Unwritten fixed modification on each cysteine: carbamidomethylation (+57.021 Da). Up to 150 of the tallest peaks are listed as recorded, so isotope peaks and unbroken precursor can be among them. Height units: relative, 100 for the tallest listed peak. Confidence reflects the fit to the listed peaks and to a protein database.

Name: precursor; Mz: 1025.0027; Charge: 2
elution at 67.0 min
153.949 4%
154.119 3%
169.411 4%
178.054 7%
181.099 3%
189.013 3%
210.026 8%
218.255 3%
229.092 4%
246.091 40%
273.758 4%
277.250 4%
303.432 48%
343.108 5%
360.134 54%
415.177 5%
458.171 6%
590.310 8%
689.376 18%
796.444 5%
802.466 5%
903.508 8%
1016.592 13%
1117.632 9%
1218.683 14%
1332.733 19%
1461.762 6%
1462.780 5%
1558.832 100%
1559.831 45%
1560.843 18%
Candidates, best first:
* MNNMPENTTLTIVGQVMR (99%)
Modifications: none | Chemical formula: C84H145N25O28S3 | Matched intensity: 77% | Cleavages seen: 12 of 17 | Taxon: Drosophila virilis
Assignments: int(NN) at 229.092, b2 at 246.091, b3-17 at 343.108, b3 at 360.134, y5 at 590.310, y6 at 689.376, y7 at 802.466, y8 at 903.508, y9 at 1016.592, y10 at 1117.632, y11 at 1218.683, y12 at 1332.733, y13 at 1461.762, y14 at 1558.832, y14 iso1 at 1559.831, y14 iso2 at 1560.843

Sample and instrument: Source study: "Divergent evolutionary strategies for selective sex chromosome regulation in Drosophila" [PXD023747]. The specimen is from Drosophila virilis. Proteins were subjected to digestion with trypsin. The instrument in this experiment was Q Exactive HF; ions were fragmented by HCD.